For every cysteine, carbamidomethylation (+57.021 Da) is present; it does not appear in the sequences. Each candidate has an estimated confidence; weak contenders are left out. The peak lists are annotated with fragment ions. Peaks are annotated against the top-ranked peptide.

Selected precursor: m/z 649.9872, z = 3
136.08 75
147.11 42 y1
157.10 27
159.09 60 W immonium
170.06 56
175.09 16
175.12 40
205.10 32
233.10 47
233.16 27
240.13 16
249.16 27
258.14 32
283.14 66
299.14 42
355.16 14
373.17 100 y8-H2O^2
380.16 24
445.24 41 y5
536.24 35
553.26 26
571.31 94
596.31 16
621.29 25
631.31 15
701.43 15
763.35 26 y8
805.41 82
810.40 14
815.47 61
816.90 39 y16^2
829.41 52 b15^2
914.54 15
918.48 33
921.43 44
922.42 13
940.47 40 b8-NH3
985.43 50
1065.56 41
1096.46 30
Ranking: {"IW[+15.9949]DVVEKADIGCTPGSGK": 0.40}
Neutral mass: 1946.940 Da

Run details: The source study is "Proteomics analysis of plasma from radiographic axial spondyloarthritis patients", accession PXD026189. The sample material stems from Homo sapiens. Plasma proteomics of biologic-naive axial spondyloarthritis patients before and during treatment with the TNF inhibitor adalimumab, sampled at baseline, day 3-5, week 2 and week 14. Patients were classified as responders or non-responders by ASAS20 at week 14 to find markers of treatment effect and response. Sample details: material: depleted plasma; treatment: adalimumab; clinical group: axial spondyloarthritis, non-responder. The protease used was trypsin. The instrument used was Q Exactive HF.